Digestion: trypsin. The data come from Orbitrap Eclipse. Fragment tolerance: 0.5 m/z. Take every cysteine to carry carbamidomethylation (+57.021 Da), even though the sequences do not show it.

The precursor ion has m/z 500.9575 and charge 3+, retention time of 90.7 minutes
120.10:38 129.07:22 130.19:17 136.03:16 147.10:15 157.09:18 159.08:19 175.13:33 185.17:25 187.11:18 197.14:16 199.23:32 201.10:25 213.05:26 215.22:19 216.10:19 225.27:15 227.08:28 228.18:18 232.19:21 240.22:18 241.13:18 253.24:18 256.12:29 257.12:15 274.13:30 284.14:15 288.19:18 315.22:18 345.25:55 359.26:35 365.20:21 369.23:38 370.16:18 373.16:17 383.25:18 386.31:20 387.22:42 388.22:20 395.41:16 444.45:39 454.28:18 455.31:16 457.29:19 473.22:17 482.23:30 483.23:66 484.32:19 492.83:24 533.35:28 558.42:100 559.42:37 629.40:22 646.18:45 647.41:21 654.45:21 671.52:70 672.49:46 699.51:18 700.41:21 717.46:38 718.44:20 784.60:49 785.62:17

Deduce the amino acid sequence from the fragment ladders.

The neutral mass is 1499.851 Da for the 3+ precursor at m/z 500.9575.

y series, reading in from the C-terminus, initial value water plus a proton (19.018):
y1 175.13: +156.11 = R
y2 232.19: +57.06 = G
y3 345.25: +113.06 = L/I
y4 444.45: +99.20 = V
y5 558.42: +113.97 = N
y6 671.52: +113.10 = L/I
y7 784.60: +113.08 = L/I
Remaining mass between the last y ion and MH+: 716.26 = a gap, left open

Reading the b ions from the N-terminus, with a proton (1.007) as the start:
b? 315.22: +314.21 = possibly K/Q + W (order not shown)
b? 386.31: +71.09 = A
b? 533.35: +147.04 = possibly F, or M(+15.99)
b? 717.46: +184.11 = possibly A + L/I, or P + S (order not shown)

Putting the steps together: <gap 314.21>A<gap 147.04><gap 184.11>LLNVLGR. This is not a full sequence. Any L could be I.

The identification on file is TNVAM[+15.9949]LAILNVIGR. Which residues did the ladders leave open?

314.21 Da is TNV, whose residues add up to 314.159.
147.04 Da is M[+15.9949], whose residues add up to 147.035.
184.11 Da is LA, whose residues add up to 184.121.
Peptide mass: 1499.849 Da (calculated).

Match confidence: confident, 99%
Fragment matches:
  558.42 y_5
  671.52 y_6
  345.25 y_3
  784.60 y_7
  444.45 y_4
  369.23 b_4-NH3
  717.46 b_7
  559.42 y_5 M+1
  359.26 b_7²⁺
  175.13 y_1
  533.35 b_5
  629.40 b_6-NH3
  700.41 y_13²⁺ or b_7-NH3
  232.19 y_2
  654.45 y_6-NH3
  718.44 b_7 M+1
  386.31 b_4
  215.22 y_2-NH3
  315.22 b_3
  785.62 y_7 M+1